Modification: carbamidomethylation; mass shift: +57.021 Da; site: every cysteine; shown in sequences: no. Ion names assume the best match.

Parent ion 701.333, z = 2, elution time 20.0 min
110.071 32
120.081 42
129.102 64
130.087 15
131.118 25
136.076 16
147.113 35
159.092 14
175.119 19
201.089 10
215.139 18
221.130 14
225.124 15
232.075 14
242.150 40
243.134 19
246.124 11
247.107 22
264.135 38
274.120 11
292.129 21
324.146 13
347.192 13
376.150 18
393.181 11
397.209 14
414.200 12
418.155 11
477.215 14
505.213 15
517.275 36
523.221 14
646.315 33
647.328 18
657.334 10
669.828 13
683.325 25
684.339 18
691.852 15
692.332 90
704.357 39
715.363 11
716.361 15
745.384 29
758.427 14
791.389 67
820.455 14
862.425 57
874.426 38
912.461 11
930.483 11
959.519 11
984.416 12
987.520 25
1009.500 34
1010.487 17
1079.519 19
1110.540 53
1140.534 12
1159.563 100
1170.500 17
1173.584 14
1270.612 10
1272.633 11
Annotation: [(147.113, "y1"), (647.328, "y6"), (704.357, "y7"), (791.389, "y8"), (862.425, "y9"), (1009.500, "y10"), (1110.540, "y11"), (292.129, "b2"), (129.102, "y1-H2O"), (130.087, "y1-NH3"), (274.120, "b2-H2O"), (376.150, "b3-NH3"), (523.221, "b4-NH3"), (264.135, "a2"), (692.332, "p-H2O^2+"), (120.081, "imm(F)"), (136.076, "imm(Y)")]
Candidates, best first: {"QYTFASGSADNIK": "confident"}
Modified residues: none
Formula: C61H92N16O22
Share of listed intensity explained: 42%
Precursor neutral mass: 1400.651 Da
Order taken from the database: Q1-Y2, S8-I12
Likely interfering peptide: LQGDIEVEGPSTR [z=2] - y1 175.119, b2 242.150, b4 414.200, y5 517.275, y6 646.315, y7 745.384, y8 874.426, y11 1159.563

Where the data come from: The sample was sourced from Scophthalmus maximus. The digest was prepared with trypsin. Spectra were recorded on Q Exactive HF using HCD fragmentation.